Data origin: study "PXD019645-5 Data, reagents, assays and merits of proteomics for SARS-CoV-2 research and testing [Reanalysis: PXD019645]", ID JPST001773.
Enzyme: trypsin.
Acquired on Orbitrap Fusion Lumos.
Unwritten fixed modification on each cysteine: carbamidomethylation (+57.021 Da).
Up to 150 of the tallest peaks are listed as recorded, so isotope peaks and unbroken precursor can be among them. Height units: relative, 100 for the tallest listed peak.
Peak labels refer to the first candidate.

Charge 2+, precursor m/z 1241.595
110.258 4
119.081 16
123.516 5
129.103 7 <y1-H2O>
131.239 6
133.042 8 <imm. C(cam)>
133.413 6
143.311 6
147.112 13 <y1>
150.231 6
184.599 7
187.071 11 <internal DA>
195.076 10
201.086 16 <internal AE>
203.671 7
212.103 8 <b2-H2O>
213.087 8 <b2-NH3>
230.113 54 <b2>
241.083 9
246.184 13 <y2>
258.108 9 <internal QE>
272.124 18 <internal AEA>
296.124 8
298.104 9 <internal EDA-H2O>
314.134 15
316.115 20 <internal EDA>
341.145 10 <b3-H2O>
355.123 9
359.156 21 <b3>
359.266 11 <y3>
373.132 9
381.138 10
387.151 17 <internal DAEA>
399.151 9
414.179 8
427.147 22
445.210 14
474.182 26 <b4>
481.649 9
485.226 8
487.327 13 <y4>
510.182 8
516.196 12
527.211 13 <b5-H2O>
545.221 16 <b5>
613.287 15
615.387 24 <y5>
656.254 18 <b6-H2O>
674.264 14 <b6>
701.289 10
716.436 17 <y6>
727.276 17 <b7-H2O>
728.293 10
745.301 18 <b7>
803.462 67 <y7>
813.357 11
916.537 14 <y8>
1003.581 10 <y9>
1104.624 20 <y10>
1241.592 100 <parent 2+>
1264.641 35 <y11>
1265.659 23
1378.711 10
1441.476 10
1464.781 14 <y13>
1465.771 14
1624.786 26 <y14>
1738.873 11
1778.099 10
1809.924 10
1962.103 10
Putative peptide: TQEDAEAICSLCTSLSTQQIVK - very high
PTMs: only the fixed ones
Molecular formula: C101H172N28O40S2
Matched intensity: 66%
Cleavages seen: 19 of 21
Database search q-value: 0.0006
Precursor neutral mass: 2481.175 Da
Residues the ladder does not order: T1-Q2, S10-L11